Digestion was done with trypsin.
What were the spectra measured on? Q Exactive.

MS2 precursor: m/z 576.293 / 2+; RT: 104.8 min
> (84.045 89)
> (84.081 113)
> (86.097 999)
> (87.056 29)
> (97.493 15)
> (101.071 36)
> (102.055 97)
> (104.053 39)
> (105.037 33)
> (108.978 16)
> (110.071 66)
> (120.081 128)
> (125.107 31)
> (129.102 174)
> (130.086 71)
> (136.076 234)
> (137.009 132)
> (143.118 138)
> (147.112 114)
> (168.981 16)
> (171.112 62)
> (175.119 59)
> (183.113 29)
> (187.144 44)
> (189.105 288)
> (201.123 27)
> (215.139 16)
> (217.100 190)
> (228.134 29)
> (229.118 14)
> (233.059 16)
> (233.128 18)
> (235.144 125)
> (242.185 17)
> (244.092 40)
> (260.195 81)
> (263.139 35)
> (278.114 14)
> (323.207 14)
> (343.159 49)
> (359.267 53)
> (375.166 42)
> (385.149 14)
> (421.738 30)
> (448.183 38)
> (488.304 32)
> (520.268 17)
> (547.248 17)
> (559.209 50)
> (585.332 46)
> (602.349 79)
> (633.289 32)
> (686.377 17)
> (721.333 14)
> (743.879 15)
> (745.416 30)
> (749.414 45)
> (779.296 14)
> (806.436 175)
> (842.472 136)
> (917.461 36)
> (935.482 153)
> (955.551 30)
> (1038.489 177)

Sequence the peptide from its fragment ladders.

At charge 2+, a precursor m/z of 576.293 gives a neutral mass of 1150.571 Da.

y series, read from the C-terminus, starting from water plus a proton (19.018):
y1 147.112: +128.094 = K
y2 260.195: +113.083 = L/I
y3 359.267: +99.072 = V
y4 488.304: +129.037 = E
y5 602.349: +114.045 = N
y6 749.414: +147.065 = F
y7 806.436: +57.022 = G
y8 935.482: +129.046 = E
y9 1038.489: +103.007 = C
Intact peptide (MH+) less the final y ion: 113.09 = L/I

The matched peptide reads LCEGFNEVLK and has a calculated mass of 1150.569 Da. Note that the steps do not separate L from I.

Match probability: 99%
Labelled peaks: y(1) +K 147.112, y(2) +L 260.195, y(3) +V 359.267, y(4) +E 488.304, y(5) +N 602.349, y(6) +F 749.414, y(7) +G 806.436, y(8) +E 935.482, y(9) +C 1038.489, b(2) +LC 217.100, y(1)-H2O 129.102, y(1)-NH3 130.086, y(2)-H2O 242.185, y(8)-H2O 917.461, b(4)-H2O 385.149, a(2) 189.105, EV-CO internal 201.123, EV internal 229.118, CE internal 233.059, NE internal 244.092, NEV internal 343.159, EGFN internal 448.183, imm E-H2O 84.045, imm K-NH3 84.081, imm L/I 86.097, imm N 87.056, imm E 102.055, imm F 120.081